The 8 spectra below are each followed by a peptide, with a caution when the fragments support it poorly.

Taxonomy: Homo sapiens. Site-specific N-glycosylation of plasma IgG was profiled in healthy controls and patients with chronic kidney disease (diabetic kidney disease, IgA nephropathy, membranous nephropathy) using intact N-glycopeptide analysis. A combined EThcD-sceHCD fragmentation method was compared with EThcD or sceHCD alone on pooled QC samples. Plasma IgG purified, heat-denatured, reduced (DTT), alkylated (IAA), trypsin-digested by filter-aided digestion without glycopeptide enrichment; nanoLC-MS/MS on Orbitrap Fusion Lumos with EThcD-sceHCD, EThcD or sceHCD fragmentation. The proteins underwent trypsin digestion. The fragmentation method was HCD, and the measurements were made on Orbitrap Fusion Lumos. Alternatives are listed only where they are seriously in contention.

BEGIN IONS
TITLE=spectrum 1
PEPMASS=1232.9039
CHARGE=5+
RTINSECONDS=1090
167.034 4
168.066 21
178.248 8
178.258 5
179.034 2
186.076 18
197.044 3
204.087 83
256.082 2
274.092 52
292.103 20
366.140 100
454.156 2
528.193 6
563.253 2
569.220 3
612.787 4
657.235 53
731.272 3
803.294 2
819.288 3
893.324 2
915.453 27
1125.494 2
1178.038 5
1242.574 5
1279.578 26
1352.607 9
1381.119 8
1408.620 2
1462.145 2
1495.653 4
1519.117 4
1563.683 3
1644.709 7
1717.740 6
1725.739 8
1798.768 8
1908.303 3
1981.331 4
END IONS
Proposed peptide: no confident match
Precursor neutral mass: 6159.483 Da

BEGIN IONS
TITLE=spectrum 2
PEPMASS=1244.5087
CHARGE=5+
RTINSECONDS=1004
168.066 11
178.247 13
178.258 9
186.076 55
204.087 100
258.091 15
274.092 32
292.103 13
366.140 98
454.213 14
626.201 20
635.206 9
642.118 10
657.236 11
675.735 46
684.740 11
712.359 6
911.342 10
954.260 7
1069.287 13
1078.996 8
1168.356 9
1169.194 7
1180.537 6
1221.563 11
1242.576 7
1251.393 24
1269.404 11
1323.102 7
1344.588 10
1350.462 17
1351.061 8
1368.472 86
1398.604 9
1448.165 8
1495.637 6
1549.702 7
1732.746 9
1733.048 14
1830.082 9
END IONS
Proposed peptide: no confident match
Precursor neutral mass: 6217.507 Da

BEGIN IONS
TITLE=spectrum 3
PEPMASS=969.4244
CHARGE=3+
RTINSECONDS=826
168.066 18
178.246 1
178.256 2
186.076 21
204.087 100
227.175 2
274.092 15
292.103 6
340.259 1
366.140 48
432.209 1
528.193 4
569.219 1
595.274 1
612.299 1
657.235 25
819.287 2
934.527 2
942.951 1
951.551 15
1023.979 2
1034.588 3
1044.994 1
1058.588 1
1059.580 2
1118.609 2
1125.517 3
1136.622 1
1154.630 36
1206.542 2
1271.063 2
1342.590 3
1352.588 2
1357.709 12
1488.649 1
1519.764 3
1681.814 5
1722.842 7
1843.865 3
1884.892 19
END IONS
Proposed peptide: unknown
Precursor neutral mass: 2905.251 Da

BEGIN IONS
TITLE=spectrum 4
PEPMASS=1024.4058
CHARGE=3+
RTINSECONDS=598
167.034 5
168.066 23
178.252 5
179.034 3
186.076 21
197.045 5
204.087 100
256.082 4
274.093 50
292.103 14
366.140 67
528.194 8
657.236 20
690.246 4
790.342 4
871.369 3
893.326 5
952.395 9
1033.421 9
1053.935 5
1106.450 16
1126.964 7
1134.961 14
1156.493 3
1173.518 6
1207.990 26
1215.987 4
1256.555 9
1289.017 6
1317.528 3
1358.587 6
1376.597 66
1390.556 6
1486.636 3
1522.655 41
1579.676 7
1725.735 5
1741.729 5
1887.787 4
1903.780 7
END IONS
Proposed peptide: no confident match
Precursor neutral mass: 3070.196 Da

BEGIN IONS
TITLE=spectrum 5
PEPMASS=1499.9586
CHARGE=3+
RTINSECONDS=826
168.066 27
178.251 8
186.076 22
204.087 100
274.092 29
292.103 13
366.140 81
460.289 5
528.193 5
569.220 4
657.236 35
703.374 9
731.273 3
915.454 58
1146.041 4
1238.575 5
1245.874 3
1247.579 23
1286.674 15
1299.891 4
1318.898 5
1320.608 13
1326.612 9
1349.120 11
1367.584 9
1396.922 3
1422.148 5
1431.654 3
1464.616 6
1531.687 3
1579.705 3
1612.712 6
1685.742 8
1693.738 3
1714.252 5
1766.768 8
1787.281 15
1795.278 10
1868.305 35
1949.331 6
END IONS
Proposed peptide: unidentified
Precursor neutral mass: 4496.854 Da

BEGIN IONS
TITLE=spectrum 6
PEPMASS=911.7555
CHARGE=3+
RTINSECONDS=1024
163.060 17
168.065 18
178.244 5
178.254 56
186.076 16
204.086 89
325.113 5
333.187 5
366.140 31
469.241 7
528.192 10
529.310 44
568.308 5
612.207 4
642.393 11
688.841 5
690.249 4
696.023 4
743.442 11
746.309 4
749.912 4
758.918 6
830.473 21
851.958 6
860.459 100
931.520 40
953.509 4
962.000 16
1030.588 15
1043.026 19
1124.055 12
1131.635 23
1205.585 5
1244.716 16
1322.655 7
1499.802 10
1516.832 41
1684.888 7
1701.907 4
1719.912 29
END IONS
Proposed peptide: N(+1216.42)GTLTVTSTLPVGTR - 0.90
Calculated monoisotopic mass: 2732.2485 Da
Error: -1.4 ppm
Bonds covered: 9 of 14
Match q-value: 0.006
Precursor neutral mass: 2732.245 Da
Peak labels:
Y1(2+)	860.459
ox HexNAc	204.086
y5	529.310
Y0	1516.832
y9	931.520
ox HexHexNAc	366.140
Y1	1719.912
y11	1131.635
y8	830.473
Y3(2+)	1043.026
ox HexNAc-2H2O	168.065
y12	1244.716
Y2(2+)	962.000
ox HexNAc-H2O	186.076
y10	1030.588
Y4(2+)	1124.055
y7	743.442
y6	642.393
ox Hex2HexNAc	528.192
b5-H2O	469.241
Y0(2+)	758.918
y3	333.187
b6-H2O	568.308

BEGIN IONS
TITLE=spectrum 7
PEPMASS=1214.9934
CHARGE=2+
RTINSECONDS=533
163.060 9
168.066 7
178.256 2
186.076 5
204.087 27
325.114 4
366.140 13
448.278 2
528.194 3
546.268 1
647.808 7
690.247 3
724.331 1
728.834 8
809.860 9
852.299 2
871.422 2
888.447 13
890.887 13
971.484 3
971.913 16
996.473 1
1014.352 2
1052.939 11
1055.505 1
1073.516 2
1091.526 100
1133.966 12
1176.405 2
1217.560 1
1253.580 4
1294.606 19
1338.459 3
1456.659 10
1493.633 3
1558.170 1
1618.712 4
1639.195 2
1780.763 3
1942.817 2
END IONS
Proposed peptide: none found
Precursor neutral mass: 2427.972 Da

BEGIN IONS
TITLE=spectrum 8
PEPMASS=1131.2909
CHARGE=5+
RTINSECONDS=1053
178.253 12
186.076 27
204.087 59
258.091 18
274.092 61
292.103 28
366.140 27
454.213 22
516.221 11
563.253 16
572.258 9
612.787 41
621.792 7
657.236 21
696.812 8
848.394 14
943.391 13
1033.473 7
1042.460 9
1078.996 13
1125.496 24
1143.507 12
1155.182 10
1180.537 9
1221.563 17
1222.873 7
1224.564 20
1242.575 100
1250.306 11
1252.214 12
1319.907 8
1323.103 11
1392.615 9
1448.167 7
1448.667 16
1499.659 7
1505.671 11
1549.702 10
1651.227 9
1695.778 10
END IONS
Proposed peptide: no peptide assigned
Precursor neutral mass: 5651.418 Da